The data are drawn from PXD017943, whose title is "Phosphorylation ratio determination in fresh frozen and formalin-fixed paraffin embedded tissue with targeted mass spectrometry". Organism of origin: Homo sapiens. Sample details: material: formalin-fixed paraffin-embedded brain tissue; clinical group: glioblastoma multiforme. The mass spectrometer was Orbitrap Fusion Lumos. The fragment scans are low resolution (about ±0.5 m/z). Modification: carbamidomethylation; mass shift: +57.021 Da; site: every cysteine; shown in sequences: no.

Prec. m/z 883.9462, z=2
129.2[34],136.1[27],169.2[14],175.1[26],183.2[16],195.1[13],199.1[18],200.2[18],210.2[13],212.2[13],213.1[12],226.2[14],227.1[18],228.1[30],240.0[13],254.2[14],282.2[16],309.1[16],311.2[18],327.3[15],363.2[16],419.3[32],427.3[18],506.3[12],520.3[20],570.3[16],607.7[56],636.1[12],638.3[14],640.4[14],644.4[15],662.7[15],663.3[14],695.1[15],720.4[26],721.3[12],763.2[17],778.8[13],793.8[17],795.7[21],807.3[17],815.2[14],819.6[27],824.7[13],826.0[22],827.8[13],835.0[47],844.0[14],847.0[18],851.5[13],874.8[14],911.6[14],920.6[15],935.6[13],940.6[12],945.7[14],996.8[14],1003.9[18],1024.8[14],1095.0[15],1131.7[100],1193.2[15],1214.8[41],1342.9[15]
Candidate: QVVQT[+79.9663]PNTVLSTPFR
Assignment confidence: 99%
Formula: C75H124N21O26P; Bonds covered: 9 of 14; From protein: Cell division cycle 5-like protein (CDC5L, Q99459); Residues: 400-414; Species: Homo sapiens; Observed mass: 1765.878 Da
Ion assignments:
* 175.1 = y1
* 419.3 = y3
* 520.3 = y4
* 720.4 = y6
* 819.6 = y7
* 920.6 = y8
* 1131.7 = y10
* 228.1 = b2
* 327.3 = b3
* 636.1 = b5
* 1214.8 = y11-H3PO4
* 1342.9 = y12-H3PO4
* 210.2 = b2-H2O
* 427.3 = a4
* 607.7 = y5 or y11-H3PO4^2
* 835.0 = precursor-H3PO4^2
* 874.8 = precursor-H2O^2
* 721.3 = y6+i